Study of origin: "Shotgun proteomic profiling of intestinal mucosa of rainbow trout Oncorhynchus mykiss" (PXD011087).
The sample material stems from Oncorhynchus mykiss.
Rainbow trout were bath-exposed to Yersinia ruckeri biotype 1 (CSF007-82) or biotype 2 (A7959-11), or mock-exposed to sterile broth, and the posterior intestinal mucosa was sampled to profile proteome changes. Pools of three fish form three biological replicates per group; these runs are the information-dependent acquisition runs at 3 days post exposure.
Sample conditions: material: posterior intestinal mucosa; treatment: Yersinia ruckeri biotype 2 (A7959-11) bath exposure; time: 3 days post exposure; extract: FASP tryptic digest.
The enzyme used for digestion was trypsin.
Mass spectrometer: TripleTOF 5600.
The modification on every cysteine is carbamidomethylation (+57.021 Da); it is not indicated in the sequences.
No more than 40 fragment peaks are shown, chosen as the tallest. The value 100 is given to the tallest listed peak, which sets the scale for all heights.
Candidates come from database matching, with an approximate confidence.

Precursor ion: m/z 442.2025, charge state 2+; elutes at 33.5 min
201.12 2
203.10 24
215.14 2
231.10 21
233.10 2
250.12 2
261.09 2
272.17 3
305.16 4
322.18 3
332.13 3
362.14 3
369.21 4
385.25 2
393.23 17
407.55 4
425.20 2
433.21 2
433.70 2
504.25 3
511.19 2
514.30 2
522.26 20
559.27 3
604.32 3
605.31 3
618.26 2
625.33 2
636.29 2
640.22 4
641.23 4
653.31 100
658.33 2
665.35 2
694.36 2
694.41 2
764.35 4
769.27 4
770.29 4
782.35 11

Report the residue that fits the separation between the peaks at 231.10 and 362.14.
The residue mass of methionine (M) is 131.04, which matches the gap of 131.04.

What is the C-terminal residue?
R (arginine).

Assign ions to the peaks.
y3 +AFR at 393.23 | y4 +E at 522.26 | y5 +M at 653.31 | y6 +E at 782.35 | b2 +TE at 231.10 | b3 +M at 362.14 | y2-NH3 at 305.16 | y4-H2O at 504.25 | y5-NH3 at 636.29 | y6-H2O at 764.35 | a2 at 203.10 | precursor-NH3++ at 433.70 | int. MEA at 332.13

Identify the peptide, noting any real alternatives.
#1 TEMEAFR - 99%